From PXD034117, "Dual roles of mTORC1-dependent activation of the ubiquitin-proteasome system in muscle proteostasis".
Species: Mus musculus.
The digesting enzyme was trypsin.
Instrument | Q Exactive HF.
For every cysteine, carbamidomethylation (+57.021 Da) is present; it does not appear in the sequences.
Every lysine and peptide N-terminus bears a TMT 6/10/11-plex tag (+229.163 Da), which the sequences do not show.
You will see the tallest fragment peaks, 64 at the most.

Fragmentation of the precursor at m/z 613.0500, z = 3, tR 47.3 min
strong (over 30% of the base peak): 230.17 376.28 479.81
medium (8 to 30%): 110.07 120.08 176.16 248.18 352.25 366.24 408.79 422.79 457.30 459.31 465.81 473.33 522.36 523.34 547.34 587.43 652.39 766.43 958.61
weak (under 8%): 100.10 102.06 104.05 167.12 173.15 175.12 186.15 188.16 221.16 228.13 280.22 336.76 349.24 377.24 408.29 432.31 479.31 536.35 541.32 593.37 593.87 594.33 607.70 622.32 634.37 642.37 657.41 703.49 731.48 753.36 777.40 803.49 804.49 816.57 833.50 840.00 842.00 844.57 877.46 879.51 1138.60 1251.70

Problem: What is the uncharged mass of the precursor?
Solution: The expression (m/z − 1.00728) × 3 evaluates to 1836.128 Da.

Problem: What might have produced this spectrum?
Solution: KGSLNINEFK
Match probability: 90%
Alternatives: none in contention

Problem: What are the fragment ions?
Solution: E immonium at 102.06, F immonium at 120.08, tag ion at 230.17, b3++ at 366.24, y1 at 376.28, b4++ at 422.79, b5++ at 479.81, y2 at 523.34, b6++ at 536.35, b1 at 587.43, b7++ at 593.37, b7++ isotope at 593.87, y3-H2O at 634.37, y3 at 652.39, a3 at 703.49, b3 at 731.48, y4 at 766.43, a4 at 816.57, b4 at 844.57, y5 at 879.51, b5 at 958.61